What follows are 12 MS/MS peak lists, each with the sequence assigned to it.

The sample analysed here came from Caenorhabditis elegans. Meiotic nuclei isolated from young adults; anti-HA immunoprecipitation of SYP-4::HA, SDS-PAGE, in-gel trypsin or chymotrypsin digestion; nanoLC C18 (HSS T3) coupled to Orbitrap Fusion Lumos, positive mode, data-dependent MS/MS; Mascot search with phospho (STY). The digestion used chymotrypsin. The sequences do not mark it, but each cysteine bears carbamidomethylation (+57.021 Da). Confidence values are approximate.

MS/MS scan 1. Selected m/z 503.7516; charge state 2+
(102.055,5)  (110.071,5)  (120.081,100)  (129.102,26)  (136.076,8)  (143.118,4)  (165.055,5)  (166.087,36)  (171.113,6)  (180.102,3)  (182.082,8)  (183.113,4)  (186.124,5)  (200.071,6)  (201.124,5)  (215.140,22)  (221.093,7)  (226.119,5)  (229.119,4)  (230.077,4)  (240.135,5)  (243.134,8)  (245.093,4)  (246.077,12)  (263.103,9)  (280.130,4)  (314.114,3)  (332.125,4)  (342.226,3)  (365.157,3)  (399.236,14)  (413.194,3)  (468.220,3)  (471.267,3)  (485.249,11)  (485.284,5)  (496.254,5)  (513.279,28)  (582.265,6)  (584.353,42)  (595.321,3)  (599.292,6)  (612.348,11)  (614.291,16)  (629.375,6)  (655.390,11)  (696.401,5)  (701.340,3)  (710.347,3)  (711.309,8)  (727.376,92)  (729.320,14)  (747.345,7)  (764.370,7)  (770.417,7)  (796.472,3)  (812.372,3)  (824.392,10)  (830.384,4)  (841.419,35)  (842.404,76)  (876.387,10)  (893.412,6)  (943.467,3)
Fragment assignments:
166.087,y1
280.130,y2
764.370,y6
893.412,y7
243.134,b2
399.236,b3
513.279,b4
612.348,b5
727.376,b6
841.419,b7
263.103,y2-NH3
747.345,y6-NH3
876.387,y7-NH3
496.254,b4-NH3
595.321,b5-NH3
710.347,b6-NH3
824.392,b7-NH3
215.140,a2
485.284,a4
584.353,a5
230.077,int(DN)
485.249,int(RNVD)
102.055,Imm-E
120.081,Imm-F
Top hit: LERNVDNF
Estimated probability: 99%

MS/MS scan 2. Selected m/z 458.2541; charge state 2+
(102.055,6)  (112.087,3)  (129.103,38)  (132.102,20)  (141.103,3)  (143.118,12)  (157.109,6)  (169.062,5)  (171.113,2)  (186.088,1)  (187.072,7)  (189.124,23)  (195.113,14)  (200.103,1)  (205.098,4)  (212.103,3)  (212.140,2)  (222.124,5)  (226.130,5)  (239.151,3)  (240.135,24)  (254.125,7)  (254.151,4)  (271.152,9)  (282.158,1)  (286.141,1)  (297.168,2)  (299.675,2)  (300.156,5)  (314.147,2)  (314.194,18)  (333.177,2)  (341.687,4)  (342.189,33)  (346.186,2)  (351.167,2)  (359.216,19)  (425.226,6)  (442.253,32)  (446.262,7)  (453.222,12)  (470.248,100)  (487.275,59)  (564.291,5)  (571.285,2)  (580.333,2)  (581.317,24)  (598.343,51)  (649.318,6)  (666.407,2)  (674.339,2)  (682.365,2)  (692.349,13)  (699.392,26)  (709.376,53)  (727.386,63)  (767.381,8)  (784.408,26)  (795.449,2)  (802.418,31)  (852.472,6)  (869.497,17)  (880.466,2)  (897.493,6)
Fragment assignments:
132.102,y1
189.124,y2
446.262,y4
271.152,b2
342.189,b3
470.248,b4
598.343,b5
299.675,b5++
727.386,b6
784.408,b7
171.113,y2-H2O
300.156,y3-H2O
254.125,b2-NH3
453.222,b4-NH3
580.333,b5-H2O
581.317,b5-NH3
709.376,b6-H2O
767.381,b7-NH3
314.194,a3
442.253,a4
699.392,a6
169.062,int(EG-H2O)
186.088,int(NA)
187.072,int(EG)
200.103,int(AQ)
314.147,int(NAQ)
102.055,Imm-E
112.087,Imm-R-NH3
Top hit: RNAQKEGL
Estimated probability: 99%

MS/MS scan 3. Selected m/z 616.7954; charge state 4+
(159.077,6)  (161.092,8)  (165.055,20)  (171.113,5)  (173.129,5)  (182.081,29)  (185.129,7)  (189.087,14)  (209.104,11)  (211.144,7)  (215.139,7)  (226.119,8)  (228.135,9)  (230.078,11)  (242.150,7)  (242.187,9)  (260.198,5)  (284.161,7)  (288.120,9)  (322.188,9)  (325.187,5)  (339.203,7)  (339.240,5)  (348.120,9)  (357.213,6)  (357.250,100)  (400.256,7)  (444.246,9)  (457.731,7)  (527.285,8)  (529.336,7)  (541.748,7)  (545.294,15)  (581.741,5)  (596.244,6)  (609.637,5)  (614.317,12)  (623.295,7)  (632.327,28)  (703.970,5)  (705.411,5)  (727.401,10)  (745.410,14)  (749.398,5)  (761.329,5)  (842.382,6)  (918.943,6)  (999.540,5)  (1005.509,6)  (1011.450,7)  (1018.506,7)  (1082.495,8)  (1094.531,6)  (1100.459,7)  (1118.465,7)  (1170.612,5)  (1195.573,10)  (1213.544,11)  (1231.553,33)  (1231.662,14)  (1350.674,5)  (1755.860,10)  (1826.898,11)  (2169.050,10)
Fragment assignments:
182.081,y1
189.087,b2
545.294,b5
632.327,b6
745.410,b7
1018.506,b10
1755.860,b17
1826.898,b18
609.637,b18+++
2169.050,b21
284.161,b3-H2O
527.285,b5-H2O
614.317,b6-H2O
727.401,b7-H2O
161.092,a2
288.120,int(TGE)
357.213,int(LKD)
444.246,int(SLKD)
Top hit: TSLKDSITGDNAHKTGEALNDNY
Estimated probability: 90%

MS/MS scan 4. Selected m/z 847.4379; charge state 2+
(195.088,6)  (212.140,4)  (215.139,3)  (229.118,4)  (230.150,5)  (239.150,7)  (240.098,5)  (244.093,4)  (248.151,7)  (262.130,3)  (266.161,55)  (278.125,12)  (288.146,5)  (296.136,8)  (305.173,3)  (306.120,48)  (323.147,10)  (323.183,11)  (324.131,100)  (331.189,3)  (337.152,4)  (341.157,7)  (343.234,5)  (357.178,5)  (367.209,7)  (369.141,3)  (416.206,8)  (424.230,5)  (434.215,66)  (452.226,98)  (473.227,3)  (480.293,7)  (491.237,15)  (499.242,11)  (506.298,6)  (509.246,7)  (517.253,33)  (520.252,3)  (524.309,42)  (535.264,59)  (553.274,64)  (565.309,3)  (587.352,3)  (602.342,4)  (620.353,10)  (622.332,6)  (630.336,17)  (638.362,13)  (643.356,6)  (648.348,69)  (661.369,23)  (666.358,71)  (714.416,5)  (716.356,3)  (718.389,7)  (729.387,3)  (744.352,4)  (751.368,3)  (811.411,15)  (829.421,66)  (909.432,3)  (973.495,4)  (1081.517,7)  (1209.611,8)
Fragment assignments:
751.368,y6
909.432,y8
1081.517,y10
1209.611,y11
229.118,b2
357.178,b3
714.416,b6
729.387,b13++
Top hit: IDQKKTAGTKEQEAF
Estimated probability: 90%

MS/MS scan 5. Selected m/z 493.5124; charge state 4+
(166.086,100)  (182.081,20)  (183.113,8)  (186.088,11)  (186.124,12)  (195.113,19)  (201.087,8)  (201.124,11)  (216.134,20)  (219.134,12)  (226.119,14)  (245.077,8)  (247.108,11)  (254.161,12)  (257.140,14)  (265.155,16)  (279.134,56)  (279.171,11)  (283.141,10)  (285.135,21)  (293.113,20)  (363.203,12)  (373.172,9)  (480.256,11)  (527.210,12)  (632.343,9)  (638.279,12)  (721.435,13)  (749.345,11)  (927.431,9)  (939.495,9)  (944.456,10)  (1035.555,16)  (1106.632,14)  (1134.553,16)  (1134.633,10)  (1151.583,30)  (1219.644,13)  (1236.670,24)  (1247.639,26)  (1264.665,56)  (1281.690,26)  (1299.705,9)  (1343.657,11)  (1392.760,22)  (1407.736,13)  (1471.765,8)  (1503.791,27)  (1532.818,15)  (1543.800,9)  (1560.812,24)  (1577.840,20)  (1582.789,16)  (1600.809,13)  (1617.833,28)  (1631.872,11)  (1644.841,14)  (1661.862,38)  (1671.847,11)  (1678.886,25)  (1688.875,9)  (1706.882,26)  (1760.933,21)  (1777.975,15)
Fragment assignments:
166.086,y1
265.155,y2
1299.705,y11
373.172,b3
1151.583,b10
1264.665,b11
1392.760,b12
1577.840,b14
1706.882,b15
1281.690,y11-H2O
226.119,b2-H2O
527.210,b5-NH3
1134.553,b10-NH3
1247.639,b11-NH3
1560.812,b14-NH3
1688.875,b15-H2O
216.134,a2
1236.670,a11
1678.886,a15
480.256,int(PRPE)
721.435,int(PRPEIK)
Top hit: KDENGKPRPEIKNAEVF
Estimated probability: 99%

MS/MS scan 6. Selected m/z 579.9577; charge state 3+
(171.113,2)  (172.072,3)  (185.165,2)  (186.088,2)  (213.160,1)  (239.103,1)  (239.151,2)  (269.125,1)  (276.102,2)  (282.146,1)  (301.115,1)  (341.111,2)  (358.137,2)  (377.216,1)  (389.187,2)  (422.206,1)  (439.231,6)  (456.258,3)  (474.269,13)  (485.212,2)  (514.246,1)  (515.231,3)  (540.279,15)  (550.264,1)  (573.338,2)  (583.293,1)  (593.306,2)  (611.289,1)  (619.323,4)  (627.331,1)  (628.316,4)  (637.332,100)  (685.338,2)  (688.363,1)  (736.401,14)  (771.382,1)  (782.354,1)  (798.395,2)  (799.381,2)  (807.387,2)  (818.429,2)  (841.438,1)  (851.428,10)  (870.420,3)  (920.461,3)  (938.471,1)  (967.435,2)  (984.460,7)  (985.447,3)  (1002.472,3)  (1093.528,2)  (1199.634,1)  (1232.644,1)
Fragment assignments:
439.231,y3
540.279,y4
637.332,y5
736.401,y6
851.428,y7
1093.528,y10
1002.472,b9
422.206,y3-NH3
619.323,y5-H2O
239.151,b2-H2O
514.246,b4-H2O
515.231,b4-NH3
627.331,b5-H2O
628.316,b5-NH3
685.338,b6-NH3
798.395,b7-H2O
799.381,b7-NH3
870.420,b8-NH3
938.471,b9-CH4SO
984.460,b9-H2O
985.447,b9-NH3
171.113,int(LG)
172.072,int(GN)
186.088,int(NA)
276.102,int(M[+15.9949]Q)
301.115,int(NAD)
358.137,int(GNAD)
389.187,int(M[+15.9949]QL)
456.258,int(PTTR)
Top hit: QKM[+15.9949]QLGNADVPTTRY
Estimated probability: 90%

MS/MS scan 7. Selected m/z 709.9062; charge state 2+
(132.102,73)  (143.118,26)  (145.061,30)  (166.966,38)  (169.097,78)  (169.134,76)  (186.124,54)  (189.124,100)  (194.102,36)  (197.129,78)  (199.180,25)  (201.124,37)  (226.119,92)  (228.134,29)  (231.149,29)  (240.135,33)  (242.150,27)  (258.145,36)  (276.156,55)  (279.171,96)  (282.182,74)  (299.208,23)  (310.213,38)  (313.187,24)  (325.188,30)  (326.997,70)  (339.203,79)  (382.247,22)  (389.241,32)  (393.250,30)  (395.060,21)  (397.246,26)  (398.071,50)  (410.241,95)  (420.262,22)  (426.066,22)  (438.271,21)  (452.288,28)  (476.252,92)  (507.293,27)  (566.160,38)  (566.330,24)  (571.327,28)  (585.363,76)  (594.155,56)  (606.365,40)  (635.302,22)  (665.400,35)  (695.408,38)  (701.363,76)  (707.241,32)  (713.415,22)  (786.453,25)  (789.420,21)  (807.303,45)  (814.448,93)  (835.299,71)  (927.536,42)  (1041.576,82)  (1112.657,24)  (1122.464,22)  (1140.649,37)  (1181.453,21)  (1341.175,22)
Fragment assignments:
132.102,y1
279.171,y2
258.145,b2
476.252,b4
701.363,b6
814.448,b7
927.536,b8
1041.576,b9
1140.649,b10
240.135,b2-H2O
786.453,a7
1112.657,a10
339.203,int(PQL)
452.288,int(PQLI)
566.330,int(PQLIN)
665.400,int(PQLINV)
Top hit: KEAFPQLINVFL
Estimated probability: 99%

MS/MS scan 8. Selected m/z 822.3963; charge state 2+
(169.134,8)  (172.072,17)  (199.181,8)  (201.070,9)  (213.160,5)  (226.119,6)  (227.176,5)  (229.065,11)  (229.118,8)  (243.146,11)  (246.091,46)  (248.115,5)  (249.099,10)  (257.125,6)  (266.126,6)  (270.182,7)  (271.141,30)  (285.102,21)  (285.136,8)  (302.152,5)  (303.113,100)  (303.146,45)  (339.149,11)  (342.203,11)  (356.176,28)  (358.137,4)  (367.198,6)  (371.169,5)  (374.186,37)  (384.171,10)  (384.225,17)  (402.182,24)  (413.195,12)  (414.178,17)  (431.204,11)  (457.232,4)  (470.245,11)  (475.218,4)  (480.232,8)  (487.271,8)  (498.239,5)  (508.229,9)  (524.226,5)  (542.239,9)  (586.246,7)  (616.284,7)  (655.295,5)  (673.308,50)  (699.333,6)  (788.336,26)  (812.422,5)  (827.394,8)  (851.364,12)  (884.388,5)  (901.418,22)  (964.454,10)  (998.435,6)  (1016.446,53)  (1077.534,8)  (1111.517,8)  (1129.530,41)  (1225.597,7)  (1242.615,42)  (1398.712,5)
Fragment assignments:
303.146,y2
431.204,y3
616.284,y5
673.308,y6
788.336,y7
901.418,y8
1016.446,y9
1129.530,y10
1242.615,y11
1398.712,y13
246.091,b2
303.113,b3
402.182,b4
285.136,y2-H2O
413.195,y3-H2O
414.178,y3-NH3
542.239,y4-NH3
884.388,y8-NH3
998.435,y9-H2O
1111.517,y10-H2O
1225.597,y11-NH3
229.065,b2-NH3
285.102,b3-H2O
384.171,b4-H2O
498.239,b5-NH3
374.186,a4
172.072,int(NG)
199.181,int(II-CO)
213.160,int(VI)
227.176,int(II)
229.118,int(ID)
257.125,int(QQ)
266.126,int(QH)
270.182,int(GVI)
271.141,int(NGV)
342.203,int(IID)
358.137,int(DGGQ)
371.169,int(GGQQ)
384.225,int(NGVI)
457.232,int(IDLD)
Top hit: MNGVIIDLDGGQQHF
Estimated probability: 99%

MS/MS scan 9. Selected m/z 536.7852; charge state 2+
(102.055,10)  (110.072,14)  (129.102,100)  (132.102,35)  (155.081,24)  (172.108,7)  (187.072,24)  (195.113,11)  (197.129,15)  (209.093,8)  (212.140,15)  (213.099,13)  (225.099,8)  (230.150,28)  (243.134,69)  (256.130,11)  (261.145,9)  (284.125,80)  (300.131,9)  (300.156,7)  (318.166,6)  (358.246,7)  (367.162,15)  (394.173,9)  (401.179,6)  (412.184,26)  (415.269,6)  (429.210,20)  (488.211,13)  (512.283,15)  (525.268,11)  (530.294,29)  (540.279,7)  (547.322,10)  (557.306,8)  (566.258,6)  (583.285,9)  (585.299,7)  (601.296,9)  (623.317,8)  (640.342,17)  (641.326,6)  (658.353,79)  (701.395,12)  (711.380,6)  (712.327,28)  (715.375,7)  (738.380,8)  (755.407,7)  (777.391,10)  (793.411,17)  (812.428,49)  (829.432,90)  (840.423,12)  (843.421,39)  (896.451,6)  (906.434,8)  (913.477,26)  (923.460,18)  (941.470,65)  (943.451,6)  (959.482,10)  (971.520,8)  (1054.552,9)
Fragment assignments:
132.102,y1
261.145,y2
318.166,y3
843.421,y8
971.520,y9
230.150,b2
358.246,b3
415.269,b4
530.294,b5
658.353,b6
755.407,b7
812.428,b8
941.470,b9
243.134,y2-H2O
300.156,y3-H2O
525.268,y5-H2O
212.140,b2-H2O
512.283,b5-H2O
640.342,b6-H2O
641.326,b6-NH3
738.380,b7-NH3
923.460,b9-H2O
913.477,a9
155.081,int(PG)
187.072,int(GE)
284.125,int(PGE)
412.184,int(QPGE)
429.210,int(KGDQ)
102.055,Imm-E
Top hit: TKKGDQPGEL
Estimated probability: 99%

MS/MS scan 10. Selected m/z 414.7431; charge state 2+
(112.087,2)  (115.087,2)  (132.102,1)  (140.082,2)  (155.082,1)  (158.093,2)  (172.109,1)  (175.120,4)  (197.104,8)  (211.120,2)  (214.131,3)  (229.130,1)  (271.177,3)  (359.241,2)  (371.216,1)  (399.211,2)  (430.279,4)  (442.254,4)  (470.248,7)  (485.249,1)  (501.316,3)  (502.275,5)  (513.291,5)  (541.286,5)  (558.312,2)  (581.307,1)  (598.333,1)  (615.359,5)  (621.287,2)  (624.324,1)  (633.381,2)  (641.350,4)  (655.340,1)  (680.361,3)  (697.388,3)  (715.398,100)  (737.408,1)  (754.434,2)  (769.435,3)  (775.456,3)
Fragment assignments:
132.102,y1
359.241,y3
430.279,y4
501.316,y5
615.359,y6
214.131,b2
399.211,b4
470.248,b5
541.286,b6
697.388,b7
271.177,y2-NH3
598.333,y6-NH3
754.434,y7-NH3
197.104,b2-NH3
680.361,b7-NH3
371.216,a4
442.254,a5
513.291,a6
112.087,Imm-R-NH3
Top hit: GRNAAARL
Estimated probability: 99%

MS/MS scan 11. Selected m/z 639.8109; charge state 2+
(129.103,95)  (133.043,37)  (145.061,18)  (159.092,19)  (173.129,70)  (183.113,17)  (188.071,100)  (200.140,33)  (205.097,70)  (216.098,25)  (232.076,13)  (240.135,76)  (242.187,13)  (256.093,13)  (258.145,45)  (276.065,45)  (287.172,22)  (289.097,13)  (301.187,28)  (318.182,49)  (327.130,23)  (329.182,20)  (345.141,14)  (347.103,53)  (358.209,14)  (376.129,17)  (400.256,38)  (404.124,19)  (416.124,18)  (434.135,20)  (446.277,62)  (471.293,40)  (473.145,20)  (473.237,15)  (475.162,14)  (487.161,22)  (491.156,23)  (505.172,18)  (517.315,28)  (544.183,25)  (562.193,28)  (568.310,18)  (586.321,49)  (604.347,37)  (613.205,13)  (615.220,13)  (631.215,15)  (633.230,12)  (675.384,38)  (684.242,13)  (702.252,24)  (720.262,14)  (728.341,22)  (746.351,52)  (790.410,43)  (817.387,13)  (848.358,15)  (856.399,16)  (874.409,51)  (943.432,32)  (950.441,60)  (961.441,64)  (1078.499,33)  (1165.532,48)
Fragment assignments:
205.097,y1
318.182,y2
446.277,y3
517.315,y4
604.347,y5
675.384,y6
790.410,y7
950.441,y8
1078.499,y10
1165.532,y11
258.145,b3
329.182,b4
961.441,b10
183.113,b2-H2O
240.135,b3-H2O
943.432,b10-H2O
173.129,a2
301.187,a4
145.061,int(SG)
200.140,int(AK)
216.098,int(SGA)
232.076,int(AC)
242.187,int(KL)
276.065,int(CD)
287.172,int(SAK)
289.097,int(GAC)
345.141,int(DASA)
347.103,int(ACD)
358.209,int(ASAK)
376.129,int(SGAC)
400.256,int(SAKL)
404.124,int(GACD)
434.135,int(CDAS)
133.043,Imm-C(cam)
159.092,Imm-W
Top hit: ISGACDASAKLW
Estimated probability: 99%

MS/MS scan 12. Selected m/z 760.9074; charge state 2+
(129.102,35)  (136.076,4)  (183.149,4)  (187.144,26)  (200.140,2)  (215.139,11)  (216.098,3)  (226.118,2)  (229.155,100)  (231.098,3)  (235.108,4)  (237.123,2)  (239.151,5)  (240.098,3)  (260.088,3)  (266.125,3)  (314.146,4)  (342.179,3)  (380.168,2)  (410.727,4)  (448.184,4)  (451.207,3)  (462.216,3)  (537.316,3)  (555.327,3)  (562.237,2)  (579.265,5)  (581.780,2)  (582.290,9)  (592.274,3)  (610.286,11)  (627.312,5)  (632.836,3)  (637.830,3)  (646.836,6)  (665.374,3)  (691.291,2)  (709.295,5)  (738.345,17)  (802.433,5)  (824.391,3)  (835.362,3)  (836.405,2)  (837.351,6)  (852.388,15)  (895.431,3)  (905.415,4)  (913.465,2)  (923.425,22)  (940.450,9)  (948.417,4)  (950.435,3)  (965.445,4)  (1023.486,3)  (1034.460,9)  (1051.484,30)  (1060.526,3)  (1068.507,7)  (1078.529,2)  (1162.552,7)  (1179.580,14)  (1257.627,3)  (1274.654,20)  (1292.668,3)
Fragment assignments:
229.155,y2
215.139,b2
610.286,b5
738.345,b6
852.388,b7
923.425,b8
462.216,b8++
1051.484,b9
1179.580,b10
1292.668,b11
646.836,b11++
592.274,b5-H2O
835.362,b7-NH3
905.415,b8-H2O
1034.460,b9-NH3
1162.552,b10-NH3
581.780,b10-NH3++
1274.654,b11-H2O
637.830,b11-H2O++
187.144,a2
582.290,a5
824.391,a7
895.431,a8
1023.486,a9
266.125,int(HQ)
314.146,int(QNA)
380.168,int(HQN)
451.207,int(HQNA)
Top hit: TLEEHQNAQKIPL
Estimated probability: 99%